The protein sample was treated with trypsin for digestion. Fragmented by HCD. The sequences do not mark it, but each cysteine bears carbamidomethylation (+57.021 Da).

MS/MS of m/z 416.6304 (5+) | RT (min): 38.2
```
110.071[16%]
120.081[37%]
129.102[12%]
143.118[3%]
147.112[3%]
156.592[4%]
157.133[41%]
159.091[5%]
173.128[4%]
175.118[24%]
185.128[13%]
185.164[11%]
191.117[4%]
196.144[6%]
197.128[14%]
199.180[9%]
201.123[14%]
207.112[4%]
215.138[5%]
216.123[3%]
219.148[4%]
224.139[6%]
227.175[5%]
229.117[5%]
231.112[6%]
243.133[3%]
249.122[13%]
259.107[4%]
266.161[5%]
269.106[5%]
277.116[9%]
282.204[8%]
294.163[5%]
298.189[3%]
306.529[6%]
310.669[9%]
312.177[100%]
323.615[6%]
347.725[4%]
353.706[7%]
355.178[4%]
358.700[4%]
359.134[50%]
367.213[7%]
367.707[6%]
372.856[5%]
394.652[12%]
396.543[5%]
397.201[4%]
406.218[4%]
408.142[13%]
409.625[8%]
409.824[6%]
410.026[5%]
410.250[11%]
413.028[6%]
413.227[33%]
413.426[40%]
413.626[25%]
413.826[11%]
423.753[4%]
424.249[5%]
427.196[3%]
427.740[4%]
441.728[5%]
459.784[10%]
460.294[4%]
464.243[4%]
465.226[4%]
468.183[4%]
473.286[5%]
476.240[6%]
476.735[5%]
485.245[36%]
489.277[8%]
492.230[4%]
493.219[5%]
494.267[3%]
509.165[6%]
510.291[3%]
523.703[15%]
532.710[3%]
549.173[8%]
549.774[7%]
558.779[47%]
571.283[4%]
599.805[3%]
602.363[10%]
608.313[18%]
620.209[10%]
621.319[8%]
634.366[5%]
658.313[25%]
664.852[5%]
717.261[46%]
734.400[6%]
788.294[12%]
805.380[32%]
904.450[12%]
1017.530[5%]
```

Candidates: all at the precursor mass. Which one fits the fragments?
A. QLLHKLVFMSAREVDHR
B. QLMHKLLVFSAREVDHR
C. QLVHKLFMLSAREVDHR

Answer: B

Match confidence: 0.99
Annotation: 175.118 y1, 312.177 y2, 156.592 y2++, 441.728 y7++, 485.245 y8++, 558.779 y9++, 372.856 y9+++, 608.313 y10++, 664.852 y11++, 476.240 y8-H2O++, 476.735 y8-NH3++, 549.774 y9-H2O++, 599.805 y10-NH3++, 224.139 b2-H2O, 355.178 b3-H2O, 493.219 b4-NH3, 621.319 b5-NH3, 310.669 b5-H2O++, 734.400 b6-NH3, 367.213 b6-H2O++, 367.707 b6-NH3++, 423.753 b7-H2O++, 424.249 b7-NH3++, 473.286 b8-H2O++, 413.028 precursor-H2O^5, 413.227 precursor-NH3^5, 397.201 int MHK, 110.071 imm. H, 120.081 imm. F, 413.426 precursor-NH3^5 13C, 413.626 precursor-NH3^5 13C2, 413.826 precursor-NH3^5 13C3